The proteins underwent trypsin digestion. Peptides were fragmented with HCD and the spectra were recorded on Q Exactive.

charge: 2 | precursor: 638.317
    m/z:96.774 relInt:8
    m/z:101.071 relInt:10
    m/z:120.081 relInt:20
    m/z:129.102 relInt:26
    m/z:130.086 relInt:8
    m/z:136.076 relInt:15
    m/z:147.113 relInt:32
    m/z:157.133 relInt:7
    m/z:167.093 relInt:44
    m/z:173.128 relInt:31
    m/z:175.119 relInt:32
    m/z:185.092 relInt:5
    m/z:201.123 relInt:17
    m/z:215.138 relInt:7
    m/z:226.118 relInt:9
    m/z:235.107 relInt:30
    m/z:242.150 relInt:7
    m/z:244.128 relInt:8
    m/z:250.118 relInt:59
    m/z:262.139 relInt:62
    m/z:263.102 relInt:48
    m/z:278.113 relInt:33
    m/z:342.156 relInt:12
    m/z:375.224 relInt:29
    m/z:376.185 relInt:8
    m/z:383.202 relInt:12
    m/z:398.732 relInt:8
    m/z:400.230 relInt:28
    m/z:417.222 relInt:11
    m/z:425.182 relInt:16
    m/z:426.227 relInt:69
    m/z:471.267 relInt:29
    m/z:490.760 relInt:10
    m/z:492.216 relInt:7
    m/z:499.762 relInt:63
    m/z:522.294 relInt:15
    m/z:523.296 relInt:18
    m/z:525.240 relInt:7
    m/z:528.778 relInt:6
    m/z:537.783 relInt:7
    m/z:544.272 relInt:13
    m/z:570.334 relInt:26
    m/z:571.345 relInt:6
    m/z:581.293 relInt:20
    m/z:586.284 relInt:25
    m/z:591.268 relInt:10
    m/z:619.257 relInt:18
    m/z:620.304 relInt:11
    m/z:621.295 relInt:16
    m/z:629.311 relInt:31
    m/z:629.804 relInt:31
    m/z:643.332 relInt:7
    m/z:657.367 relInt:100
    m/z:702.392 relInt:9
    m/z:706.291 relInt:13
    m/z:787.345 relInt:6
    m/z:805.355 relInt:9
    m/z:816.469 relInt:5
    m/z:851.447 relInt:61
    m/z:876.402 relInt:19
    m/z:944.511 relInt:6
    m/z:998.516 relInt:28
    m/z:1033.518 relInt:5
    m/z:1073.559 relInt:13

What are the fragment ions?
175.119 (y1 +R), 400.230 (y3 +PQ), 471.267 (y4 +A), 570.334 (y5 +V), 657.367 (y6 +S), 851.447 (y7 +H[Carbamidomethyl]), 426.227 (y7²⁺), 998.516 (y8 +F), 499.762 (y8²⁺), 581.293 (y9²⁺ +Y), 278.113 (b2 +NY), 425.182 (b3 +F), 619.257 (b4 +H[Carbamidomethyl]), 706.291 (b5 +S), 805.355 (b6 +V), 876.402 (b7 +A), 383.202 (y3-NH3), 417.222 (y7-H2O²⁺), 490.760 (y8-H2O²⁺), 787.345 (b6-H2O), 250.118 (a2), 591.268 (a4), 629.311 (parent-H2O²⁺), 629.804 (parent-NH3²⁺), 226.118 (internal PQ), 342.156 (internal FH[Carbamidomethyl]), 101.071 (Imm-Q), 120.081 (Imm-F), 136.076 (Imm-Y)

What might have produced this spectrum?
NYFH[Carbamidomethyl]SVAPQR
P(correct): 90%

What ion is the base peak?
For m/z 657.367, the assignment is y6: the last 6 residues (SVAPQR), charge 1+.

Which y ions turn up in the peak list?
y1, y3, y4, y5, y6, y7, y8 and y9.

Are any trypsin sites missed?
No, none.

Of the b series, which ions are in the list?
b2, b3, b4, b5, b6 and b7.